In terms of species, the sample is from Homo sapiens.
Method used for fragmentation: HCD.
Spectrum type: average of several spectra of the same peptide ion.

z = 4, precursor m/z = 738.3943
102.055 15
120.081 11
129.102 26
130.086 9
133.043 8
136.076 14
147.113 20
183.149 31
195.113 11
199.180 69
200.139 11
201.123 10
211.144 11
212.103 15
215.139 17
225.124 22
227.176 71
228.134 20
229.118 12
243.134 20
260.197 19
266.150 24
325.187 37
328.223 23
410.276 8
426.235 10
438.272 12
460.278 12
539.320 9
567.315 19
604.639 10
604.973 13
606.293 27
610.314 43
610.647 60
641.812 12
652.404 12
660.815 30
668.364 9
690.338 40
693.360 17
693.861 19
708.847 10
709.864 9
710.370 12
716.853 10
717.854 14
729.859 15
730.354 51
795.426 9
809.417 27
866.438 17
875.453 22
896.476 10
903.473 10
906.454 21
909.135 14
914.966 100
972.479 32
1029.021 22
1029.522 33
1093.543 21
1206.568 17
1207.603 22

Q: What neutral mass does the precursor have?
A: The neutral mass is 2949.548 Da, from (m/z − 1.00728) × 4.

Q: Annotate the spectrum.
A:
imm(E)	102.055
y1-H2O	129.102
y1-NH3	130.086
imm(C(cam))	133.043
y1	147.113
a2	199.180
b2	227.176
y2	260.197
internal PLN	325.187
b3	328.223
internal TPLN	426.235
internal PLNL	438.272
internal PLNLE	567.315
y15+++	610.314
y15+++ 13C	610.647
b6	652.404
y11++	709.864
y11++ 13C	710.370
y13++	809.417
y14++	866.438
y7	903.473
y15-NH3++	906.454
y15++	914.966
y16++	972.479
y17++	1029.021
y17++ 13C	1029.522
y18++	1093.543

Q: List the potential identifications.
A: {"LLTPLNLEIDPNAQC[Carbamidomethyl]VKQEEKEQIK": 0.99}

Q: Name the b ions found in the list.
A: b2, b3 and b6.

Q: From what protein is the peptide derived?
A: Keratin, type II cuticular Hb3 (KRT83, P78385), residues 92 to 116; number of other genes with the same peptide: 3.

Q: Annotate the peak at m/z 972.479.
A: m/z 972.479 is due to y16++, that is, the last 16 residues (DPNAQCVKQEEKEQIK), charge 2+.

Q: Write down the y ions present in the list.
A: y1, y2, y7, y11, y13, y14, y15, y16, y17 and y18.